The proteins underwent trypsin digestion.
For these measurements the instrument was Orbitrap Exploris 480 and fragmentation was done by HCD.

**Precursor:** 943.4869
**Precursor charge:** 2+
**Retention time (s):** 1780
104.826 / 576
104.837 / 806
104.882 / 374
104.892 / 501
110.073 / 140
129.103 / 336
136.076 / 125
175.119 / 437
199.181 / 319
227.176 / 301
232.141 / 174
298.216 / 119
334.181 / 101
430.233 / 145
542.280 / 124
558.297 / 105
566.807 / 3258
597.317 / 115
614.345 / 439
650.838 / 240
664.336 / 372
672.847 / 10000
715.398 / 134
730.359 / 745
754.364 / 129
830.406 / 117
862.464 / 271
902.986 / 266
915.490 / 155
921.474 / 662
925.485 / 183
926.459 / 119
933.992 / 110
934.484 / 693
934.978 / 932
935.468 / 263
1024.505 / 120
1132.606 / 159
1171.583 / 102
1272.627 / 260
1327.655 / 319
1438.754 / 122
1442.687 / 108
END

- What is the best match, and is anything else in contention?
  LIAEDPDNRFTPWVGR - 0.99

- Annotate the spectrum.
  - 672.847: y_11++
- 566.807: y_9++
- 934.978: precursor-NH3++
- 730.359: y_12++
- 934.484: precursor-H2O++
- 614.345: y_5
- 175.119: y_1
- 664.336: y_11-NH3++
- 199.181: a_2
- 1327.655: y_11-NH3
- 227.176: b_2
- 862.464: y_7
- 1272.627: b_11
- 232.141: y_2
- 1132.606: y_9
- 715.398: y_6
- 754.364: b_7
- 542.280: b_5
- 1024.505: b_9
- 298.216: b_3
- 830.406: y_14++
- 597.317: y_5-NH3
- 1442.687: y_12-NH3
- 558.297: y_9-NH3++
- 1171.583: b_10

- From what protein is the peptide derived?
  biotin carboxylase (DVU_2226, Q729X1, Nitratidesulfovibrio vulgaris), residues 369 to 384.

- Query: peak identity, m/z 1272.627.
  That peak, m/z 1272.627, is b_11: the first 11 residues (LIAEDPDNRFT), charge 1+.